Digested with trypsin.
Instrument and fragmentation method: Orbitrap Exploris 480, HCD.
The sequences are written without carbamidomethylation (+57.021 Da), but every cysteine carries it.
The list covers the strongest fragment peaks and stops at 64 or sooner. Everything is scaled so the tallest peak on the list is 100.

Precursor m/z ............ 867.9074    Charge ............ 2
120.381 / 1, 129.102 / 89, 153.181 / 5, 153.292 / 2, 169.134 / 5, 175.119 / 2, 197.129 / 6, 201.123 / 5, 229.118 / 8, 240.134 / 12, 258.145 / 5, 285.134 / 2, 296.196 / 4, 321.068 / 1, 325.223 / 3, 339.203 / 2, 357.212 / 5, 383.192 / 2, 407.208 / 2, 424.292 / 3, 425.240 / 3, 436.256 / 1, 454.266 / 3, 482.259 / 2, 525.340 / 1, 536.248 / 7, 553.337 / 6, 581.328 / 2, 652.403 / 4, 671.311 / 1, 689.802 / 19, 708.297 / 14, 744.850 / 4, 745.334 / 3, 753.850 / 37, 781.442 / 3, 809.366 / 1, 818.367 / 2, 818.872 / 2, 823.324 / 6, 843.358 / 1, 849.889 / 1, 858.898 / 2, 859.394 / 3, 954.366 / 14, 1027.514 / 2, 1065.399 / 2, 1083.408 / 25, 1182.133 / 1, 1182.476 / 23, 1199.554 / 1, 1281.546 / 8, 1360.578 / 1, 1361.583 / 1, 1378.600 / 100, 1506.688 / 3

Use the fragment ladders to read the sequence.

Given a precursor m/z of 867.9074 and a charge of 2+, the neutral mass equals 1733.800 Da.

Here is the y series, read from the C-terminus and starting from water plus a proton (19.018):
y1 175.119: +156.101 = R
y3 407.208: +232.089 = perhaps M + T (order unknown)
y4 536.248: +129.040 = E
y6 708.297: +172.049 = perhaps D + G (order unknown)
y7 823.324: +115.027 = D
y8 954.366: +131.042 = M
y9 1083.408: +129.042 = E
y10 1182.476: +99.068 = V
y11 1281.546: +99.070 = V
y12 1378.600: +97.054 = P
y13 1506.688: +128.088 = K
Interval from the last y ion to the full peptide (MH+): 228.12 = perhaps D + L/I, or E + V (order unknown)

b ladder from the N-terminus, baseline proton = 1.007:
b2 229.118: +228.111 = perhaps D + L/I, or E + V, or M + P (order unknown)
b3 357.212: +128.094 = K
b4 454.266: +97.054 = P
b5 553.337: +99.071 = V
b6 652.403: +99.066 = V
b7 781.442: +129.039 = E
b9 1027.514: +246.072 = perhaps D + M (order unknown)
b11 1199.554: +172.040 = perhaps D + G (order unknown)

That gives [gap 228.111]KPVVEMD[gap 172.040]E[gap 232.089]R; these steps do not settle the rest.

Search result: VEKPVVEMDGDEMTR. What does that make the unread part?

- VE: calculated 228.111, observed 228.111
- GD: calculated 172.048, observed 172.040
- MT: calculated 232.088, observed 232.089
Its calculated mass is 1733.796 Da, and the precursor gives 1733.800.

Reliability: 0.99
What each peak is:
169.134	int(PV-28)
175.119	y1
197.129	int(PV)
201.123	a2
229.118	b2
240.134	int(EK-18)
258.145	int(EK)
296.196	int(PVV)
325.223	int(KPV)
339.203	b3-18
357.212	b3
407.208	y3
424.292	int(KPVV)
425.240	int(PVVE)
436.256	b4-18
454.266	b4
525.340	a5
536.248	y4
553.337	b5
652.403	b6
671.311	int(PVVEMD)
689.802	y12(2+)
708.297	y6
744.850	y13-18(2+)
745.334	y13-17(2+)
753.850	y13(2+)
781.442	b7
809.366	y14-18(2+)
818.367	y14(2+)
818.872	y14(2+) 13C
823.324	y7
858.898	p-18(2+)
859.394	p-17(2+)
954.366	y8
1027.514	b9
1065.399	y9-18
1083.408	y9
1182.476	y10
1199.554	b11
1281.546	y11
1360.578	y12-18
1361.583	y12-18 13C
1378.600	y12
1506.688	y13